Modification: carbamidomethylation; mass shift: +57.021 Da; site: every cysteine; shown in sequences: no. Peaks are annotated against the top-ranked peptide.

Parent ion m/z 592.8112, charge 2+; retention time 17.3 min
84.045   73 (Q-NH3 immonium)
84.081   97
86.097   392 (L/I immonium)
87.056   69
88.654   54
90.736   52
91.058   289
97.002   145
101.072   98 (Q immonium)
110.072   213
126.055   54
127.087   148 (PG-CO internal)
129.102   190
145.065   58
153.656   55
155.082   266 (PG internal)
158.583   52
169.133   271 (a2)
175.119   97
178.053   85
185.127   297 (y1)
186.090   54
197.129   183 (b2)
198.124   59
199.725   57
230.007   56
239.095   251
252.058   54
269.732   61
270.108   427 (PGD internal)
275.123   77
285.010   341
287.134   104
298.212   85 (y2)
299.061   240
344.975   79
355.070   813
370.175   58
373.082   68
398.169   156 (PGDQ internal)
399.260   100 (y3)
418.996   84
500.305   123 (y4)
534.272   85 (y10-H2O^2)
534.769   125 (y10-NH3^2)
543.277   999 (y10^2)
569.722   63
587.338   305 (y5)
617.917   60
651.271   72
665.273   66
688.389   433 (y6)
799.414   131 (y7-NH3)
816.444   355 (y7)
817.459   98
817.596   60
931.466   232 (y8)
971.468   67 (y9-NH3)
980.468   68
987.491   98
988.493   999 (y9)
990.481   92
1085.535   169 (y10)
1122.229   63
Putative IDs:
1. VPGDQTSTTIR(+10)	almost certain
Molecular formula: C42[13C]6H83N11[15N]4O19; Precursor mass error: +0.5 ppm; Matched intensity: 58%; Cleavages seen: 10 of 10; From protein: Tenascin (Tnc, Q80YX1); Protein positions: 670-680; Taxon: Mus musculus; Residues whose order the peaks leave open: none

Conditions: Organism of origin: Mus musculus. Enzyme used for proteolysis: trypsin. Run on Q Exactive, fragmented with HCD.